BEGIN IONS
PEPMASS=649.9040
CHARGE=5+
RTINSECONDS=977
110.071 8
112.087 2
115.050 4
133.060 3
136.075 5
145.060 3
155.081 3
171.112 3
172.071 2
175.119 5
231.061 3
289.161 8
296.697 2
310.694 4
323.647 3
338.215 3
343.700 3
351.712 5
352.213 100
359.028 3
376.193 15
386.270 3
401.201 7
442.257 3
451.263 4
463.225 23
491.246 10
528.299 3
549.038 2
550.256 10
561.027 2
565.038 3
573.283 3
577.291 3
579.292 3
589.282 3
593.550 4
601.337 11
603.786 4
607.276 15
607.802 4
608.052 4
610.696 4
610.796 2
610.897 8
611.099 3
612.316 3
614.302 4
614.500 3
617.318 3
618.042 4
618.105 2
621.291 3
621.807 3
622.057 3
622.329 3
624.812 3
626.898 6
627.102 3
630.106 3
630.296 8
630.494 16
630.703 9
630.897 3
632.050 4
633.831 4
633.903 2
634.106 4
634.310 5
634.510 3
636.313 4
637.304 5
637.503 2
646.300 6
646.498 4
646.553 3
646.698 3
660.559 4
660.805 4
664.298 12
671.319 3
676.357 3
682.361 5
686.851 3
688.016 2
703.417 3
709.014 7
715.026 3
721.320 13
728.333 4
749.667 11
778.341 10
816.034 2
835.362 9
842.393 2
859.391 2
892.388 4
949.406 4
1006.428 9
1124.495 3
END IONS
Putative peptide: [+229.1629]-RPHT[+79.9663]PTPGIYM[+15.9949]GRPTHN[+0.9840]GGGGGGGGSSSGGR (leaning, 65%); alternatively [+229.1629]-RPHT[+79.9663]PTPGIYM[+15.9949]GRPTHNGGGGGGGGSSSGGR isolated at M+1 (doubtful, 25%)
Protein: Transformer-2 protein homolog alpha (tra2a, Q7T2A0)
Protein's organism: Danio rerio
Ion assignments, assuming the first: 110.07 immonium H | 112.09 immonium R-NH3 | 115.05 GG internal | 136.08 immonium Y | 145.06 GS internal | 155.08 PG internal | 171.11 GI internal | 172.07 GGG internal | 175.12 y1 | 289.16 y3 | 310.69 b3 2+ | 323.65 y8-H2O 2+ | 352.21 b4-H3PO4 2+ | 376.19 y4 | 386.27 b1 | 401.20 b4 2+ | 451.26 b6-H3PO4 2+ | 463.23 y5 | 491.25 b6-H2O 2+ | 528.30 b8-H3PO4 2+ | 550.26 y6 | 577.29 b8 2+ | 607.28 y7 | 633.83 b9 2+ | 646.30 p-H2O 5+ | 646.50 p-NH3 5+ | 646.70 p-NH3 5+ M+1 | 664.30 y8 | 703.42 b4-H3PO4 | 709.01 b16 3+ | 721.32 y9 | 749.67 y25 3+ | 778.34 y10 | 835.36 y11 | 842.39 b22 3+ | 892.39 y12 | 949.41 y13 | 1006.43 y14

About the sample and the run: The material is from Danio rerio. The study asks how loss of the fatty acid elongase elovl6 rewires lipid and glucose metabolism in zebrafish liver. Livers of wild-type and elovl6 knockout fish (three fish pooled per sample, three samples per genotype) were analysed by transcriptomics, TMT proteomics and TMT phosphoproteomics. These runs are high-pH fractions of one TMT-labelled, phosphopeptide-enriched pool holding both genotypes. Sample conditions: material: liver; extract: IMAC phosphopeptide enrichment; tmt mix: wild type and elovl6 knockout livers. Peptides were generated by digestion with trypsin. Instrument used: Q Exactive Plus. Fragmentation used: HCD.